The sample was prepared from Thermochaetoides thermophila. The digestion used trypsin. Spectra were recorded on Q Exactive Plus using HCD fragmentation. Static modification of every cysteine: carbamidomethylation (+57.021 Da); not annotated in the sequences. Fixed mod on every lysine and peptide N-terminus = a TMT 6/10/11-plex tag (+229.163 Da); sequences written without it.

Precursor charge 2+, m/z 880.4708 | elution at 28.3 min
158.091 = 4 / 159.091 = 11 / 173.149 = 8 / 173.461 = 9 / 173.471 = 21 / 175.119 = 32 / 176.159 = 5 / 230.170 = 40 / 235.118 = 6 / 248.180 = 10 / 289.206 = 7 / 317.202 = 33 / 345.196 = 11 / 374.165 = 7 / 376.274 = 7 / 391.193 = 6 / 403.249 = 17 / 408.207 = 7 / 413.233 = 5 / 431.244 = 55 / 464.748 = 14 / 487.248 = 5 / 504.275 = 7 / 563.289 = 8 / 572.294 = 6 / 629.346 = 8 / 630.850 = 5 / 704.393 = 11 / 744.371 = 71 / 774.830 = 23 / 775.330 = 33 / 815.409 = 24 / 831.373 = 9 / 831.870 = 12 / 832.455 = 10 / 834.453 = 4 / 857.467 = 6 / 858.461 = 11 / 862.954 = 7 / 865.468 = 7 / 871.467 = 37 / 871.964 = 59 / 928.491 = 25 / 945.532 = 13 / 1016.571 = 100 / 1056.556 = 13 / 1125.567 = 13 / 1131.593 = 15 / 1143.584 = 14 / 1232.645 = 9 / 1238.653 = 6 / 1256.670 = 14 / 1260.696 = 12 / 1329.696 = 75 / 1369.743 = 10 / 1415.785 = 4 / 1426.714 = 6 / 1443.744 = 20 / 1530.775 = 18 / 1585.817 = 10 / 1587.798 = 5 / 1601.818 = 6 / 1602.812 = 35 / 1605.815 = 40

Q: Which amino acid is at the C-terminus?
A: R, that is, arginine.

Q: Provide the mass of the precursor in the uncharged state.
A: M = (m/z − 1.00728) × 2 = 1758.927 Da.

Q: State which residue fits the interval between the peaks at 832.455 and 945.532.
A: Gap 113.077: leucine or isoleucine (L/I), residue mass 113.084.

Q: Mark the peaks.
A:
ion	m/z
y1-NH3	158.09
y1	175.12
cleaved tag	230.17
a1	289.21
b1	317.20
y3-NH3	374.17
y3	391.19
a2	403.25
b2-H2O	413.23
b2	431.24
y4-NH3	487.25
y4	504.28
b4	629.35
y6	704.39
b5	744.37
b6	815.41
y7	832.46
p-H2O(2+)	871.47
p-NH3(2+)	871.96
b7	928.49
y8	945.53
y9	1016.57
b8	1056.56
b9-H2O	1125.57
y10	1131.59
b9	1143.58
y11	1232.65
b10-H2O	1238.65
b10	1256.67
y12	1329.70
b11	1369.74
y13-NH3	1426.71
y13	1443.74
b13	1585.82

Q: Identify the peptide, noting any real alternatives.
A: SNPTDALQSIISER, probability 99%

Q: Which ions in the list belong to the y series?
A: y1, y3, y4, y6, y7, y8, y9, y10, y11, y12 and y13.

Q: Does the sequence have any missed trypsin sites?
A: None present.

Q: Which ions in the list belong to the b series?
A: b1, b2, b4, b5, b6, b7, b8, b9, b10, b11 and b13.